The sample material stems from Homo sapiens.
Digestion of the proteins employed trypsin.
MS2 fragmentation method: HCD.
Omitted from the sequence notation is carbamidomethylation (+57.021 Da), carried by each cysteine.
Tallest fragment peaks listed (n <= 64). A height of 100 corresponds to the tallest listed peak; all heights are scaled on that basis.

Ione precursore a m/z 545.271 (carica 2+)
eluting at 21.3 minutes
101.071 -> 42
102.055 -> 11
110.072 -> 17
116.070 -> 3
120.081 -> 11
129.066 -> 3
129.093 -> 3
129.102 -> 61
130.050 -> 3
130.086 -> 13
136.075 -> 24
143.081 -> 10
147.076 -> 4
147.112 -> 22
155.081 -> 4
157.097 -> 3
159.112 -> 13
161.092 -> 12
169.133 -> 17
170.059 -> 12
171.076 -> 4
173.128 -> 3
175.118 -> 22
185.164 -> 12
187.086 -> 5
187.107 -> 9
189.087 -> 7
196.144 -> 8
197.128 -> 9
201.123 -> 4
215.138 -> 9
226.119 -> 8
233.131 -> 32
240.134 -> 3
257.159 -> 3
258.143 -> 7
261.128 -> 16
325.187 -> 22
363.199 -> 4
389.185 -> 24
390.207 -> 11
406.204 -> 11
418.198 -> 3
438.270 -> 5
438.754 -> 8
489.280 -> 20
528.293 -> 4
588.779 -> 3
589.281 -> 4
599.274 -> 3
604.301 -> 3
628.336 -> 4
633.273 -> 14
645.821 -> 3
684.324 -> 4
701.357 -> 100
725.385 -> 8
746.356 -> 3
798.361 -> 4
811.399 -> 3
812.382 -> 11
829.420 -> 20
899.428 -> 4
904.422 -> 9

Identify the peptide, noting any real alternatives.
M[Oxidation]LQPDVSQR
Match confidence: very strong
Other possibilities: none

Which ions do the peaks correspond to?
immonium Q: 101.071
y1: 175.118
b2-CH4SO: 197.128
a2: 233.131
b2: 261.128
b3-CH4SO: 325.187
b3: 389.185
y3: 390.207
y7-H2O++: 406.204
y4: 489.280
y5: 604.301
y6-NH3: 684.324
y6: 701.357
y7-H2O: 811.399
y7-NH3: 812.382
y7: 829.420

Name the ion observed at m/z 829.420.
m/z 829.420 is y7: the last 7 residues (QPDVSQR), charge 1+.

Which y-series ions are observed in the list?
y1, y3, y4, y5, y6 and y7.